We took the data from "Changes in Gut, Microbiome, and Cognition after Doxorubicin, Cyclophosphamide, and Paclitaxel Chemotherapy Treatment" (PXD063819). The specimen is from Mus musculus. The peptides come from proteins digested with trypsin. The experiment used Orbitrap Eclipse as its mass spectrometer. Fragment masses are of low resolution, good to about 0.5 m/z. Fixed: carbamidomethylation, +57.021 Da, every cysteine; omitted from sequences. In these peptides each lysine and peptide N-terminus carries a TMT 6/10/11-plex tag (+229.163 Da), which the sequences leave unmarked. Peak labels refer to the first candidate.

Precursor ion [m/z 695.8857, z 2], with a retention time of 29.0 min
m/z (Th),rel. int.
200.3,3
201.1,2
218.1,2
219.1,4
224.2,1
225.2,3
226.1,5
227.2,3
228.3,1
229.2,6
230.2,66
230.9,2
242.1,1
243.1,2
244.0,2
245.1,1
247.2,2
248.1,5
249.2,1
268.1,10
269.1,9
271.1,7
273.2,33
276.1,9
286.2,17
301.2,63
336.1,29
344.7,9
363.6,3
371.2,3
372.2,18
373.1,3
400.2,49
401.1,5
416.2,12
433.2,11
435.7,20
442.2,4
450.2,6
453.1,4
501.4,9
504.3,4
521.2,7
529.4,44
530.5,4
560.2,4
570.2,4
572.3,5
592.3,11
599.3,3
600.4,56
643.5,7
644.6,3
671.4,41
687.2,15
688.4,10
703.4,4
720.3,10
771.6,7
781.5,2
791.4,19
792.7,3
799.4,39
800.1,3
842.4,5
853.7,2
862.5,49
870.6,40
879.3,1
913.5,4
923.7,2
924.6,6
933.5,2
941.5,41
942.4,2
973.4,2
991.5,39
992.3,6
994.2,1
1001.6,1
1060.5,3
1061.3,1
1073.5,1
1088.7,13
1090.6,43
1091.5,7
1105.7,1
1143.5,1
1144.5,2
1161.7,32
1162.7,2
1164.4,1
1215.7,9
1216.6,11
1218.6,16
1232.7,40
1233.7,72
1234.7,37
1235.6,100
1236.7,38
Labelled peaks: 450.2 -> y3, 521.2 -> y4, 592.3 -> y5, 720.3 -> y6, 791.4 -> y7, 862.5 -> y8, 991.5 -> y9, 1090.6 -> y10, 301.2 -> b1, 400.2 -> b2, 529.4 -> b3, 600.4 -> b4, 671.4 -> b5, 799.4 -> b6, 870.6 -> b7, 941.5 -> b8, 1088.7 -> b9, 1216.6 -> b10, 286.2 -> y2-17, 433.2 -> y3-17, 504.3 -> y4-17, 703.4 -> y6-17, 781.5 -> b6-18, 924.6 -> b8-17, 273.2 -> a1, 372.2 -> a2, 501.4 -> a3, 572.3 -> a4, 643.5 -> a5, 913.5 -> a8, 687.2 -> parent-18^2, 401.1 -> b2 M+1, 530.5 -> b3 M+1, 942.4 -> b8 M+1, 992.3 -> y9 M+1, 1091.5 -> y10 M+1
Match: AVEAAQAAFQR
Certainty: high
Next best: none found
Formula: C58[13C]4H100N17[15N]O18
Theoretical neutral mass: 1389.7568 Da
Precursor mass error: +0.1 ppm
Explained intensity: 54%
Cleavages seen: 10 of 10
From protein: Retinaldehyde dehydrogenase 3 (Aldh1a3, Q9JHW9)
Precursor neutral mass: 1389.757 Da
Order taken from the database: none